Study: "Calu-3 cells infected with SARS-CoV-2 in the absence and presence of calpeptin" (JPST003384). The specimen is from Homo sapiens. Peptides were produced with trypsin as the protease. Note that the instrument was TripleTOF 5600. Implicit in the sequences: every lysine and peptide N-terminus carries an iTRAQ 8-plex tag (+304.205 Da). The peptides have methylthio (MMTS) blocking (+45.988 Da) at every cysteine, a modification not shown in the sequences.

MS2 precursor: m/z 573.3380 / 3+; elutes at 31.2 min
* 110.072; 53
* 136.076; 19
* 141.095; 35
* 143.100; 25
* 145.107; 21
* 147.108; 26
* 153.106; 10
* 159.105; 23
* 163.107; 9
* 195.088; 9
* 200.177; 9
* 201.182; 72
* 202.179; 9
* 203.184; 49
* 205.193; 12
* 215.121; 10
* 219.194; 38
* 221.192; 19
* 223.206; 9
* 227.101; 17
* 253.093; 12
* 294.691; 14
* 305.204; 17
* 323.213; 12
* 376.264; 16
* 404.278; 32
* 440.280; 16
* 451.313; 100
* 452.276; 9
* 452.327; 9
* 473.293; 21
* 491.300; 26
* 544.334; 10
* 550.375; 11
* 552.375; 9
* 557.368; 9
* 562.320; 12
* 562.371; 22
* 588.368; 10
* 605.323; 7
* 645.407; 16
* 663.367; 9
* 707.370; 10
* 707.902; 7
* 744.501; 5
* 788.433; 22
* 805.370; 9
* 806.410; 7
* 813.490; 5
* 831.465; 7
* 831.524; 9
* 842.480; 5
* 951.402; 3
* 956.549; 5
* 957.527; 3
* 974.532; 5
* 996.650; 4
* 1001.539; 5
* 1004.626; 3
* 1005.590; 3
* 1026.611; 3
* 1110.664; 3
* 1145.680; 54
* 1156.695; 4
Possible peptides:
  VSAPEVSVGHK	confident, 98%
Modified residues: only the fixed ones
Calculated mass: 1716.9984 Da
Precursor mass error: -3.6 ppm
Cleavages seen: 7 of 10
Source protein: Neuroblast differentiation-associated protein AHNAK (AHNAK, Q09666)
Location: 331-341
Organism: Homo sapiens
Measured neutral mass: 1716.992 Da
Order not fixed by the main ion series: A3-E5, V6-S7
Marked peaks: 451.313: y1, 588.368: y2, 294.691: y2^2, 645.407: y3, 404.278: b1, 491.300: b2, 788.433: b5, 974.532: b7, 813.490: y5-H2O, 473.293: b2-H2O, 544.334: b3-H2O, 956.549: b7-H2O, 110.072: imm. H